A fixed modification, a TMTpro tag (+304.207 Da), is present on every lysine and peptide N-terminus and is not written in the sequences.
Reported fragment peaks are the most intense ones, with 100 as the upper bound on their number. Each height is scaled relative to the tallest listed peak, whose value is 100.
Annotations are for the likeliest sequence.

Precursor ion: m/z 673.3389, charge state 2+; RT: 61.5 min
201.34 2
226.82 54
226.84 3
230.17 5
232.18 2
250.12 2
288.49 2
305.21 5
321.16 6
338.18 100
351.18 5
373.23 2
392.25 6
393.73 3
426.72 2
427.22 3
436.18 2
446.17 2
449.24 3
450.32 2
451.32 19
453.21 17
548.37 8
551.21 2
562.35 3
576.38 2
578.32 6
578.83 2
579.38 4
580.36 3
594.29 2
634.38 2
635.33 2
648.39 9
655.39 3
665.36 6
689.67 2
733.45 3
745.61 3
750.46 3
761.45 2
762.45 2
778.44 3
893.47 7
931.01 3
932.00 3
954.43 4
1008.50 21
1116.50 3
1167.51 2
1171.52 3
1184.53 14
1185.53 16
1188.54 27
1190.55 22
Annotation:
y2 +YR	338.18
y3 +D	453.21
y7	954.43
b1 +S	392.25
b2 +W	578.32
b3 +S	665.36
b4 +I	778.44
b5 +D	893.47
b6 +D	1008.50
y2-NH3	321.16
y3-NH3	436.18
y4-NH3	551.21
whole tag	305.21
Match: SWSIDDYR (confidence 0.99)
PTMs: only the fixed ones | Chemical formula: C54[13C]7H89N13[15N]2O19 | Monoisotopic mass: 1344.6635 Da | Backbone bonds with an ion: 6 of 7 | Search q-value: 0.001 | Organism: Bdellovibrio bacteriovorus | Neutral mass: 1344.663 Da | Residues whose order the peaks leave open: Y7-R8

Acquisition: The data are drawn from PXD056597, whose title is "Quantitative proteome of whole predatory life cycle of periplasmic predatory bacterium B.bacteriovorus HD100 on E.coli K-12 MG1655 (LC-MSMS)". Sample from Bdellovibrio bacteriovorus HD100. The sample: strain: HD100 and K-12 MG1655; material: cell pellet; genotype: wild type; medium: Ca/HEPES buffer. The proteins had been digested by trypsin. Analysis was carried out on Orbitrap Fusion Lumos.